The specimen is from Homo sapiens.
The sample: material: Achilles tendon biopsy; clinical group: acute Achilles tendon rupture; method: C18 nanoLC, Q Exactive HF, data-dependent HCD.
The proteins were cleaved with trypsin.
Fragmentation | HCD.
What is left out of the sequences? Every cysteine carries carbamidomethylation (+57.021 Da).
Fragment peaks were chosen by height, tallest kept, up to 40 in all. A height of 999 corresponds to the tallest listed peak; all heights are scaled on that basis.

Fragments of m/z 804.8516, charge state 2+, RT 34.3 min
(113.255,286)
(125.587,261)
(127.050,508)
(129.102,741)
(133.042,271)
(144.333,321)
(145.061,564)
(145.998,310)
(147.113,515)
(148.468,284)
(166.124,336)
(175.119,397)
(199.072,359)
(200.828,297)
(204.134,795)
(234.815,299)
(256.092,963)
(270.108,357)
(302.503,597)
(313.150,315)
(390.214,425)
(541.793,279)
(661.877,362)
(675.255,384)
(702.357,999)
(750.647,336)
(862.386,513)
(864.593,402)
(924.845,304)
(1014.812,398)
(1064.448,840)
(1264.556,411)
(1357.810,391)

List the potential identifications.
{"GSEASLSDCPSGAWGK": 0.99}

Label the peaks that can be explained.
127.050 = b2-H2O, 129.102 = y1-H2O, 133.042 = imm C(cam), 145.061 = b2, 147.113 = y1, 204.134 = y2, 256.092 = b3-H2O, 313.150 = int(PSGA), 390.214 = y3, 702.357 = y7, 862.386 = y8, 1064.448 = y10, 1264.556 = y12

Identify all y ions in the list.
y1, y2, y3, y7, y8, y10 and y12.

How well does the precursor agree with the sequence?
A theoretical m/z of 804.8516 puts the error at 0.0 ppm.